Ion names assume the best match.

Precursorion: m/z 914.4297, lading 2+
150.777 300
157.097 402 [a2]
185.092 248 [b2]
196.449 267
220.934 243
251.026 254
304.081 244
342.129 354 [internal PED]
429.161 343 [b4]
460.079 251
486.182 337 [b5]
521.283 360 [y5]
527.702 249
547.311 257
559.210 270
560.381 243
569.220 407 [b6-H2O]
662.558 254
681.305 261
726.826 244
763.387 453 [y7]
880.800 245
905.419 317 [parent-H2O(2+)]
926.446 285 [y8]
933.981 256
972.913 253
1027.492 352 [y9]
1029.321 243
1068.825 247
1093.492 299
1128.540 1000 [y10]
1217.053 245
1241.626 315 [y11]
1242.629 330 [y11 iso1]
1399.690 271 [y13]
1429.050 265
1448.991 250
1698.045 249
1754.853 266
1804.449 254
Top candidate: SPEDGTITTYNQAGAFR
How sure: firm, 99%
Backbone bonds with an ion: 9 of 16
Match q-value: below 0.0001
Organism: Chlamydomonas reinhardtii
Measured neutral mass: 1826.845 Da

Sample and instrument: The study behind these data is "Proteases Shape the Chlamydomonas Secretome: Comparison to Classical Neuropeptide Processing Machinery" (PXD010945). Sample source (organism): Chlamydomonas reinhardtii. The sample: material: soluble secretome of mating gametes; extract: SDS-PAGE gel slice, tryptic digest. Digestion of the proteins employed trypsin. What were the spectra measured on? Orbitrap Fusion.